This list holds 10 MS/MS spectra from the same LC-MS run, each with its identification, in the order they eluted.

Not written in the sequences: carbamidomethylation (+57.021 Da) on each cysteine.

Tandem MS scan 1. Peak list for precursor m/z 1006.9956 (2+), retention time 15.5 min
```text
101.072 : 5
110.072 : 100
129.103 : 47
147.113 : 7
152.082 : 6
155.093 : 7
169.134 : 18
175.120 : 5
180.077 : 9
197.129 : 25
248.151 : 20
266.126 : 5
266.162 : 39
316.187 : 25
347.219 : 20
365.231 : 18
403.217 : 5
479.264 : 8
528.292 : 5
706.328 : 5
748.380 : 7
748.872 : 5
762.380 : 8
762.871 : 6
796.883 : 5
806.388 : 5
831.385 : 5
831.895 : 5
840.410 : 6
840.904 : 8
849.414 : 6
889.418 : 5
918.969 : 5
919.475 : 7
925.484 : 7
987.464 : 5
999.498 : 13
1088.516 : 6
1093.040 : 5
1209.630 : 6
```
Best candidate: HKVYACEVTHQGLSSPVT
Conf.: 0.90
Modifications: only the fixed ones
Monoisotopic mass: 2011.9786 Da
Peaks accounted for: 101.072 imm(Q), 110.072 imm(H), 169.134 internal PV-CO, 197.129 internal PV, 248.151 b2-H2O, 266.126 internal HQ, 266.162 b2, 316.187 y3, 347.219 b3-H2O, 365.231 b3, 403.217 y4, 528.292 b4, 762.380 b13²⁺, 796.883 b14-H2O²⁺, 840.410 b15-H2O²⁺, 840.904 b15-NH3²⁺, 849.414 b15²⁺, 889.418 b16-NH3²⁺, 925.484 y9, 987.464 b8, 1088.516 b9

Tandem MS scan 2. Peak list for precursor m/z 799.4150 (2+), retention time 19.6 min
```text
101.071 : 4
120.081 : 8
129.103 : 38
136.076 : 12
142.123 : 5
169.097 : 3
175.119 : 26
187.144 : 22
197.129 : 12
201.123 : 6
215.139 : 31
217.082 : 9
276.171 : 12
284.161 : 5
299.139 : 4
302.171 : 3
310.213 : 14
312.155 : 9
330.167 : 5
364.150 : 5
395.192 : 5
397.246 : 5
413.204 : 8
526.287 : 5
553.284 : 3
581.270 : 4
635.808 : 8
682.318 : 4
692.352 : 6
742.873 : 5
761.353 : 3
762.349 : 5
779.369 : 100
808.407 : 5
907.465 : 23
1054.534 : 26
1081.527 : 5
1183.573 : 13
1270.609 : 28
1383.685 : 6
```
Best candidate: LTISEFKPTYQDR
Conf.: 0.99
Modifications: none
Monoisotopic mass: 1596.8148 Da
Peaks accounted for: 101.071 imm(Q), 120.081 imm(F), 136.076 imm(Y), 175.119 y1, 187.144 a2, 197.129 b2-H2O, 201.123 internal IS, 215.139 b2, 217.082 internal SE, 276.171 internal FK, 284.161 internal TIS-H2O, 302.171 internal TIS, 310.213 b3-H2O, 312.155 internal ISE-H2O, 330.167 internal ISE, 364.150 internal SEF, 397.246 b4-H2O, 526.287 b5-H2O, 581.270 y4, 635.808 y10²⁺, 682.318 y5, 692.352 y11²⁺, 742.873 y12²⁺, 761.353 y6-H2O, 762.349 y6-NH3, 779.369 y6, 907.465 y7, 1054.534 y8, 1183.573 y9, 1270.609 y10, 1383.685 y11

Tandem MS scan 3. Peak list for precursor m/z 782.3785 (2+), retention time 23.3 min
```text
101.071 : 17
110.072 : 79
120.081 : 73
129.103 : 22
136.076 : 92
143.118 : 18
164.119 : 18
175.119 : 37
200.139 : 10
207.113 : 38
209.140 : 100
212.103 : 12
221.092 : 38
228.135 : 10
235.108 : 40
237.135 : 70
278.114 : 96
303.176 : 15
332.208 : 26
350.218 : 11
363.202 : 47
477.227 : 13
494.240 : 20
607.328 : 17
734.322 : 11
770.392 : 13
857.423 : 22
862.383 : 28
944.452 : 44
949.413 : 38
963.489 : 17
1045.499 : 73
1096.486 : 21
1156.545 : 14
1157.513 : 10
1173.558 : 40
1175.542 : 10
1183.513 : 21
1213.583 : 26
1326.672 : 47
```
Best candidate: YGGLQTSSYLMSTR
Conf.: 0.99
Modifications: none
Monoisotopic mass: 1562.7399 Da
Peaks accounted for: 101.071 imm(Q), 136.076 imm(Y), 175.119 y1, 221.092 b2, 228.135 internal GGL, 278.114 b3, 363.202 y3, 494.240 y4, 607.328 y5, 770.392 y6, 857.423 y7, 944.452 y8, 1045.499 y9, 1156.545 y10-NH3, 1173.558 y10

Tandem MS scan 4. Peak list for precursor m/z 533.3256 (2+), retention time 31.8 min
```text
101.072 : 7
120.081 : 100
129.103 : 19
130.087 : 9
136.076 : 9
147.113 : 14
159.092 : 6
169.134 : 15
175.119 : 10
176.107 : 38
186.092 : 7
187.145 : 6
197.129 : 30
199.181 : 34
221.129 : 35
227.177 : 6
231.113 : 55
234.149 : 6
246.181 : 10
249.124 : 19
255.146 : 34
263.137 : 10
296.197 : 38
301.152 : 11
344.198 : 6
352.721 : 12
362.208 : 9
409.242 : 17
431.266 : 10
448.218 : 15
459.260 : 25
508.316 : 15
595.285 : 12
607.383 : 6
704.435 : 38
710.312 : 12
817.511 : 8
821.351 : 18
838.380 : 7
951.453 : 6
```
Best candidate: FTLPVVYVK
Conf.: 0.90
Modifications: none
Monoisotopic mass: 1064.6270 Da
Peaks accounted for: 120.081 imm(F), 129.103 y1-H2O, 130.087 y1-NH3, 136.076 imm(Y), 147.113 y1, 169.134 internal PV-CO, 197.129 internal PV, 221.129 a2, 231.113 b2-H2O, 246.181 y2, 249.124 b2, 263.137 internal VY, 296.197 internal PVV, 344.198 b3-H2O, 352.721 y6²⁺, 362.208 b3, 409.242 y3, 431.266 a4, 459.260 b4, 508.316 y4, 607.383 y5, 704.435 y6, 817.511 y7

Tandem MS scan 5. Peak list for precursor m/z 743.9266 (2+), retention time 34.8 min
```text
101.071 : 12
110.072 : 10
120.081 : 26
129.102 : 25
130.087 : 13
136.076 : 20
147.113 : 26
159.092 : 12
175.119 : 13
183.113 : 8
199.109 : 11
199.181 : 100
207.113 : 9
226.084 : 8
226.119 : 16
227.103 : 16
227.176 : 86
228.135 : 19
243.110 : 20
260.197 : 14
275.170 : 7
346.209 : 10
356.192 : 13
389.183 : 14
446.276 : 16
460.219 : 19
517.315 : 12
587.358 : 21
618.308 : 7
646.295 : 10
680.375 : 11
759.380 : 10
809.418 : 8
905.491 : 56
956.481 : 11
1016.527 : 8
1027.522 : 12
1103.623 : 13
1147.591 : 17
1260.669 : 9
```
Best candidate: LLINQPQYAWLK
Conf.: 0.99
Modifications: none
Monoisotopic mass: 1485.8344 Da
Peaks accounted for: 101.071 imm(Q), 129.102 y1-H2O, 130.087 y1-NH3, 136.076 imm(Y), 147.113 y1, 159.092 imm(W), 199.181 a2, 226.119 internal QP, 227.176 b2, 228.135 internal IN, 243.110 internal NQ, 260.197 y2, 356.192 internal INQ, 389.183 internal PQY, 446.276 y3, 460.219 internal PQYA, 517.315 y4, 646.295 internal PQYAW, 680.375 y5, 759.380 internal PQYAWL, 905.491 y7, 1016.527 y8-NH3, 1147.591 y9, 1260.669 y10

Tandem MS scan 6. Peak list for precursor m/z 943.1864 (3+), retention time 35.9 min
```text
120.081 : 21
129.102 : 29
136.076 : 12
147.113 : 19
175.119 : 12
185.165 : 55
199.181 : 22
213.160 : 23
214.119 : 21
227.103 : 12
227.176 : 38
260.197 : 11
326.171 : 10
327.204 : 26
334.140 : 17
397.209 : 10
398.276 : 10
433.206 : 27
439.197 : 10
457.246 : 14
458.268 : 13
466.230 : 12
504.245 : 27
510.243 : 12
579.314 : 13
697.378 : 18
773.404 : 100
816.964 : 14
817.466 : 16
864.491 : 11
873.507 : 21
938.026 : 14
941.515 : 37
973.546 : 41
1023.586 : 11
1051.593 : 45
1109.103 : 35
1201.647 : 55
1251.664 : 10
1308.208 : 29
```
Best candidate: LVGGVGQDGVAELGVRPGGGPVSVELVGPR
Conf.: 0.90
Modifications: none
Monoisotopic mass: 2826.5352 Da
Peaks accounted for: 175.119 y1, 185.165 a2, 213.160 b2, 214.119 internal VGG, 327.204 b4, 816.964 y17²⁺, 817.466 y17²⁺ M+1, 873.507 y18²⁺, 938.026 y19²⁺, 973.546 y20²⁺, 1051.593 y22²⁺, 1109.103 y23²⁺, 1201.647 y25²⁺, 1308.208 y28²⁺

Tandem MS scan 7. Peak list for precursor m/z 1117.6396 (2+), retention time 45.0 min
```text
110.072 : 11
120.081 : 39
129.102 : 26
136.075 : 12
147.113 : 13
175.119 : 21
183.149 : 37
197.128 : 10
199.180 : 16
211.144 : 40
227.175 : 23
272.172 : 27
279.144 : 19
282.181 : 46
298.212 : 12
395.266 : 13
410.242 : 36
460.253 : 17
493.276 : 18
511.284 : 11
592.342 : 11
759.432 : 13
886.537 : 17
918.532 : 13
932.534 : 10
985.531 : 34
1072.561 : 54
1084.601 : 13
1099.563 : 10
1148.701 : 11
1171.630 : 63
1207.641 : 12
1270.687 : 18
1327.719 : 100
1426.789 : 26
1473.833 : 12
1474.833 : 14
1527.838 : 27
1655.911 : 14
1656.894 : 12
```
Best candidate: LLAPLAQTVGVVSPESLVSTPR
Conf.: 0.99
Modifications: none
Monoisotopic mass: 2233.2682 Da
Peaks accounted for: 175.119 y1, 183.149 internal PL-CO, 199.180 a2, 211.144 internal PL, 227.175 b2, 272.172 y2, 282.181 internal LAP, 298.212 b3, 395.266 b4, 410.242 internal PLAQ, 460.253 y4, 511.284 internal PLAQT, 759.432 y7, 985.531 y9, 1072.561 y10, 1171.630 y11, 1270.687 y12, 1327.719 y13, 1426.789 y14, 1527.838 y15, 1655.911 y16

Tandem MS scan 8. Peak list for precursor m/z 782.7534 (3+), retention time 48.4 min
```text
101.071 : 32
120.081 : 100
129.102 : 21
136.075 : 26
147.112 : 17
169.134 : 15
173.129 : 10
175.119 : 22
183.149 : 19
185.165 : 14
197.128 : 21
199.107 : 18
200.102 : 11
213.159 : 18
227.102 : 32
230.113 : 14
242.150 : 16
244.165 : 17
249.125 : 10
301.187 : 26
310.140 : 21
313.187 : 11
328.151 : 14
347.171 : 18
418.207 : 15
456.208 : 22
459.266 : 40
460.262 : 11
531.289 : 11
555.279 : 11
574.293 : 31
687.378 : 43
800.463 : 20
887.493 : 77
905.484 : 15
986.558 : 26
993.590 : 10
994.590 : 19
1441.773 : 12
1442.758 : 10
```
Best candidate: FAQALQFVPETQVSLLDNGLR
Conf.: 0.99
Modifications: none
Monoisotopic mass: 2345.2379 Da
Peaks accounted for: 101.071 imm(Q), 120.081 imm(F), 169.134 internal VP-CO, 175.119 y1, 197.128 internal VP, 199.107 internal PE-CO, 200.102 internal AQ, 227.102 internal PE, 230.113 internal TQ, 242.150 internal LQ, 310.140 internal PET-H2O, 313.187 internal QAL, 328.151 internal PET, 347.171 b3, 418.207 b4, 456.208 internal PETQ, 459.266 y4, 531.289 b5, 555.279 internal PETQV, 574.293 y5, 687.378 y6, 800.463 y7, 887.493 y8, 905.484 b8, 986.558 y9, 1441.773 y13

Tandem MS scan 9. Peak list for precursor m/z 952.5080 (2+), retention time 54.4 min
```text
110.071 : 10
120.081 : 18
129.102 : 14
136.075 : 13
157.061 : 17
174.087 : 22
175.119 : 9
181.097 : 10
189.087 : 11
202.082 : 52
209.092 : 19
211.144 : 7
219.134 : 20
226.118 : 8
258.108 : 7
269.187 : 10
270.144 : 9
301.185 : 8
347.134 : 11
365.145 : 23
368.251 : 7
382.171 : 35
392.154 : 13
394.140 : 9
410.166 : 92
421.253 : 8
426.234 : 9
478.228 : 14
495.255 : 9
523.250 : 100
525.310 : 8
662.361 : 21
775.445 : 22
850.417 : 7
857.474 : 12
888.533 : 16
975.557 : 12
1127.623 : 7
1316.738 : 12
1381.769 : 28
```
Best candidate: [Gln->pyro-Glu]-QPSNLPGTVAVHILSSTSL
Conf.: 0.90
Modifications: cyclisation to pyroglutamate on the N-terminus
Monoisotopic mass: 1903.0051 Da
Peaks accounted for: 110.071 imm(H), 174.087 internal SN-CO, 181.097 a2, 189.087 internal ST, 202.082 internal SN, 209.092 b2, 211.144 internal LP, 219.134 y2, 382.171 a4, 392.154 b4-H2O, 410.166 b4, 421.253 internal AVHI, 426.234 internal PGTVA, 495.255 a5, 523.250 b5, 857.474 y8, 1381.769 y14

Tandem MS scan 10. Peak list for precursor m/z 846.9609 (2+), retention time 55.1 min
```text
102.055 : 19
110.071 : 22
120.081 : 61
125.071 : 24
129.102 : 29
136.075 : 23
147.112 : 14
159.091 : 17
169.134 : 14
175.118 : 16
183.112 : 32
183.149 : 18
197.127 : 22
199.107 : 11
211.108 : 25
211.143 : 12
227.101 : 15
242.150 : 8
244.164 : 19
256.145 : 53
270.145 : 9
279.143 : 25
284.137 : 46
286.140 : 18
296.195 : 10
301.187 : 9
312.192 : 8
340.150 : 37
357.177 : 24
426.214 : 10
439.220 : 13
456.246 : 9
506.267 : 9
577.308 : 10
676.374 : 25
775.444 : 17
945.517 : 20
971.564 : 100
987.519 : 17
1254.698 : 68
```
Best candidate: [Gln->pyro-Glu]-QVEVPWPVVVASPFR
Conf.: 0.99
Modifications: cyclisation to pyroglutamate on the N-terminus
Monoisotopic mass: 1691.9035 Da
Peaks accounted for: 102.055 imm(E), 120.081 imm(F), 159.091 imm(W), 169.134 internal VP-CO, 175.118 y1, 183.112 a2, 197.127 internal VP, 211.108 b2, 256.145 internal PW-CO, 284.137 internal PW, 296.195 internal PVV, 340.150 b3, 439.220 b4, 506.267 y4, 577.308 y5, 676.374 y6, 775.444 y7, 971.564 y9, 1254.698 y11

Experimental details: The sample comes from Homo sapiens. Precursor fragmentation: HCD.